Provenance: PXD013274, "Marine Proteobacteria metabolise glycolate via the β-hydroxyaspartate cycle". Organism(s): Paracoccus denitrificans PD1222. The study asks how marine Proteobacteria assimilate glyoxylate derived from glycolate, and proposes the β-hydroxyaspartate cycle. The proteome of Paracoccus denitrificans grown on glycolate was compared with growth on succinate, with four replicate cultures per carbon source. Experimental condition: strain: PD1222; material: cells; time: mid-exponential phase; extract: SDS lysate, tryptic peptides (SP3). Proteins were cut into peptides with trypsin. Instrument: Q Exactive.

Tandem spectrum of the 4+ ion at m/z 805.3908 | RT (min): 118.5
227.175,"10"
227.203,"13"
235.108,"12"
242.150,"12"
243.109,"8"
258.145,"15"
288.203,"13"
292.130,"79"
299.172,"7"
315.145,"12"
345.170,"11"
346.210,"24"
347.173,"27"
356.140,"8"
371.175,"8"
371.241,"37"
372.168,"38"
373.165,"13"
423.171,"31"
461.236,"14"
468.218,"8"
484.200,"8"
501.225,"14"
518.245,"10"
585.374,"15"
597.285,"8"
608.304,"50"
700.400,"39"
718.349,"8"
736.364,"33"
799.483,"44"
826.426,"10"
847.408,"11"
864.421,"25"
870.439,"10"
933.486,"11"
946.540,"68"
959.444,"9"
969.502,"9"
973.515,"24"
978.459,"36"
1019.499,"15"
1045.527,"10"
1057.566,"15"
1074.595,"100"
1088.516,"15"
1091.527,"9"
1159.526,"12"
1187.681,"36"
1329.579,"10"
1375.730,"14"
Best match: GQWWQLAVADEDTAKEVEALNQQFDAQK 90%
Modifications: none
Molecular formula: C142H212N38O48
Share of listed intensity explained: 28%
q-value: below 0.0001
From protein: DNA-directed RNA polymerase subunit beta (rpoB, A1B015)
Residues: 1031-1058
Measured neutral mass: 3217.534 Da
Fragment ions:
227.175,"10" = none
227.203,"13" = none
235.108,"12" = none
242.150,"12" = internal-AVA
243.109,"8" = none
258.145,"15" = y(2)-NH3
288.203,"13" = none
292.130,"79" = none
299.172,"7" = internal-ALN
315.145,"12" = none
345.170,"11" = none
346.210,"24" = y(3)
347.173,"27" = none
356.140,"8" = none
371.175,"8" = none
371.241,"37" = none
372.168,"38" = b(3)
373.165,"13" = none
423.171,"31" = none
461.236,"14" = y(4)
468.218,"8" = none
484.200,"8" = none
501.225,"14" = internal-QWW
518.245,"10" = none
585.374,"15" = none
597.285,"8" = none
608.304,"50" = y(5)
700.400,"39" = none
718.349,"8" = y(6)-H2O
736.364,"33" = y(6)
799.483,"44" = none
826.426,"10" = none
847.408,"11" = y(7)-NH3
864.421,"25" = y(7)
870.439,"10" = b(7)
933.486,"11" = none
946.540,"68" = none
959.444,"9" = none
969.502,"9" = b(8)
973.515,"24" = none
978.459,"36" = y(8)
1019.499,"15" = none
1045.527,"10" = none
1057.566,"15" = none
1074.595,"100" = none
1088.516,"15" = none
1091.527,"9" = none
1159.526,"12" = none
1187.681,"36" = none
1329.579,"10" = none
1375.730,"14" = none